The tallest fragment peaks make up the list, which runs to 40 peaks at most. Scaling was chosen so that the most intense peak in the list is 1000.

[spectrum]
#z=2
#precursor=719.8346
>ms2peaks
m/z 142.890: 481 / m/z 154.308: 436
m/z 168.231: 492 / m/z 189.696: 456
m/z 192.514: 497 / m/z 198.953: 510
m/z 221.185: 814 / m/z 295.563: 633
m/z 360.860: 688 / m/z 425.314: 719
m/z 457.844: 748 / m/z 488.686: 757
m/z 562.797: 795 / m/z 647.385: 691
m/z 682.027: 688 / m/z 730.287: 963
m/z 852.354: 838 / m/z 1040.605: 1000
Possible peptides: {"QM(ox)VENFSPNQTK": "60%", "something else": "40%"}
Neutral mass: 1437.655 Da
Peak assignments:
m/z 852.354: b7

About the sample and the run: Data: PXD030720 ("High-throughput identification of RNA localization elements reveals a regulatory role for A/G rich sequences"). Derived from Mus musculus. The study identifies RNA sequence elements in mouse 3′ UTRs that direct transcripts to neurites, using a massively parallel reporter assay in neuronal cell lines. Proteins binding the identified localization elements were found by pull-down with desthiobiotinylated RNA probes from lysates of differentiated CAD or N2a cells, followed by LC-MS/MS. Conditions of this sample: material: RNA pull-down eluate from differentiated neuronal cell lysate; extract: desthiobiotinylated RNA affinity purification. The protease here was trypsin. Mass spectrometer: Q Exactive HF. Peaks come from MaxQuant's processed lists, in which most multiply charged fragments are given as 1+.